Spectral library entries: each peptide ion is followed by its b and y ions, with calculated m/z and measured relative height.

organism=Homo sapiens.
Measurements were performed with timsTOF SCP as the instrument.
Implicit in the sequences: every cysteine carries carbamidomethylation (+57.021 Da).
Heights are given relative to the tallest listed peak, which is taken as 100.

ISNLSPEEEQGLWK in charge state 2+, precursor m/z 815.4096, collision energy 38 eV
```
315.1663/68 b3
333.1921/74 y2
428.2504/100 b4
503.2976/50 y4
515.2824/85 b5
760.3988/95 y6
870.4203/39 b8
889.4414/89 y7
1115.5367/31 y9
1202.5688/56 y10
```

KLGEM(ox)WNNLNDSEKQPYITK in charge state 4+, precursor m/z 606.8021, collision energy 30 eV
```
248.1605/63 y2
361.2445/21 y3
428.2504/100 b4
495.2291/82 b8^2
524.3079/56 y4
547.2980/90 y9^2
575.2858/51 b5
604.8115/42 y10^2
621.3607/56 y5
661.8329/59 y11^2
718.3750/96 y12^2
749.4192/73 y6
761.3651/49 b6
875.4080/51 b7
1006.5568/84 y8
1139.5441/14 b19^2
```

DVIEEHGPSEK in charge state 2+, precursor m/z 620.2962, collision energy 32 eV
```
215.1026/45 b2
276.1554/73 y2
328.1867/42 b3
363.1874/59 y3
457.2293/34 b4
460.2402/41 y4
517.2617/39 y5
586.2719/31 b5
654.3206/86 y6
723.3308/23 b6
780.3522/33 b7
783.3632/48 y7
877.4050/63 b8
912.4058/100 y8
964.4371/29 b9
1025.4899/27 y9
1093.4796/31 b10
```

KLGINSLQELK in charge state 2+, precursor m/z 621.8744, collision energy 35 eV
```
242.1863/86 b2
260.1969/59 y2
299.2078/58 b3
389.2395/80 y3
412.2918/86 b4
517.2980/73 y4
526.3348/40 b5
613.3668/83 b6
630.3821/44 y5
717.4141/37 y6
726.4509/52 b7
831.4570/48 y7
854.5094/41 b8
944.5411/28 y8
983.5520/52 b9
1001.5626/100 y9
1096.6361/49 b10
1114.6466/43 y10
```

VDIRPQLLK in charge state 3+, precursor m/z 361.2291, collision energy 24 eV
```
260.1969/68 y2
434.2924/93 y7^2
468.2873/53 b8^2
484.2878/80 b4
491.8058/100 y8^2
501.3395/50 y4
598.3923/53 y5
754.4934/34 y6
```

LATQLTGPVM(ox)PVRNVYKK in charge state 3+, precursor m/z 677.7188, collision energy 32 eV
```
275.2078/35 y2
286.1761/90 b3
414.2347/55 b4
438.2711/98 y3
502.3060/77 y8^2
527.3188/80 b5
575.8237/41 y9^2
628.3665/60 b6
673.8843/94 y11^2
685.3879/70 b7
702.3950/50 y12^2
752.9189/100 y13^2
809.4609/91 y14^2
873.4902/95 y15^2
924.0140/43 y16^2
959.5326/76 y17^2
1003.6047/35 y8
```

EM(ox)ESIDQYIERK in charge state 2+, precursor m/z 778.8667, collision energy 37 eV
```
277.0853/100 b2
406.1279/75 b3
432.2565/85 y3
545.3406/77 y4
708.4039/93 y5
836.4625/49 y6
1064.5735/31 y8
1280.6481/42 y10
```

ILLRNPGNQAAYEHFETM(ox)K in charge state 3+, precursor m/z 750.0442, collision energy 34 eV
```
382.7425/100 b7^2
469.2078/95 y7^2
503.7932/86 b9^2
539.3118/67 b10^2
586.2581/83 y9^2
610.4035/65 b5
671.3069/33 y5
685.8059/43 y11^2
742.8274/97 y12^2
764.4777/59 b7
789.4128/65 b14^2
808.3658/36 y6
876.8859/60 y15^2
927.4683/66 b16^2
977.9921/64 b17^2
1068.0205/69 y18^2
1100.4717/6 y8
1242.5459/52 y10
```

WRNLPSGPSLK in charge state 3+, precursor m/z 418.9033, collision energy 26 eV
```
260.1969/28 y2
343.1877/24 b2
343.1976/36 y7^2
347.2289/25 y3
377.7034/32 b6^2
406.2141/17 b7^2
444.2816/28 y4
457.2306/100 b3
501.3031/25 y5
534.8116/31 y10^2
570.3147/27 b4
588.3351/89 y6
667.3674/34 b5
685.3879/23 y7
754.3995/20 b6
811.4210/20 b7
995.5057/3 b9
```

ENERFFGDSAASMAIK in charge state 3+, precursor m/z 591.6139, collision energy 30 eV
```
331.2340/13 y3
346.1940/100 y7^2
462.2745/88 y4
498.2145/86 b8^2
529.2365/33 b4
541.7305/52 b9^2
549.3065/64 y5
620.3436/90 y6
676.3049/21 b5
691.3807/55 y7
700.8532/69 y13^2
765.3745/55 y14^2
778.4128/80 y8
822.3959/68 y15^2
823.3734/52 b6
950.4612/38 y10
995.4218/46 b8
```

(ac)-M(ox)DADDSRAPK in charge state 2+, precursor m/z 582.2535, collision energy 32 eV
```
305.0802/41 b2
315.2027/36 y3
471.3038/46 y4
558.3358/29 y5
673.3628/33 y6
788.3897/100 y7
849.3043/25 b7
859.4268/29 y8
920.3414/30 b8
974.4537/32 y9
1017.3942/4 b9
```

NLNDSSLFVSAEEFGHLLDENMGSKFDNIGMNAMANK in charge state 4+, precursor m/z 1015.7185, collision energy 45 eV
```
228.1343/100 b2
457.2041/95 b4
534.2704/43 y5
544.2361/64 b5
744.3522/52 b7
836.3753/75 y8
891.4207/50 b8
949.4594/59 y9
```

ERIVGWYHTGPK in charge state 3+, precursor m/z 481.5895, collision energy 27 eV
```
286.1510/25 b2
301.1870/35 y3
399.2350/84 b3
402.2347/100 y4
473.2325/49 y8^2
498.3035/25 b4
521.2669/61 b8^2
522.7667/61 y9^2
539.2936/54 y5
555.3250/32 b5
571.7907/36 b9^2
579.3087/60 y10^2
600.3015/59 b10^2
702.3569/30 y6
741.4042/54 b6
888.4363/9 y7
904.4676/24 b7
945.4577/26 y8
1157.6102/14 y10
```

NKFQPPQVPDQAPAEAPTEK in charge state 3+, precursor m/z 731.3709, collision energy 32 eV
```
243.1452/32 b2
373.1900/48 y7^2
390.2136/42 b3
420.7218/62 b7^2
421.7163/90 y8^2
457.2349/65 y9^2
470.2560/65 b8^2
474.2558/45 y4
518.2722/80 b4
545.2930/35 y5
615.3250/39 b5
627.3041/94 y12^2
640.3251/61 b11^2
674.3356/82 y6
675.8437/54 b12^2
676.8383/100 y13^2
712.3777/48 b6
745.3727/33 y7
789.3939/48 y15^2
824.4099/23 b15^2
837.9203/34 y16^2
840.4363/41 b7
842.4254/53 y8
913.4625/32 y9
939.5047/64 b8
1041.5211/10 y10
1253.6008/33 y12
1352.6692/39 y13
```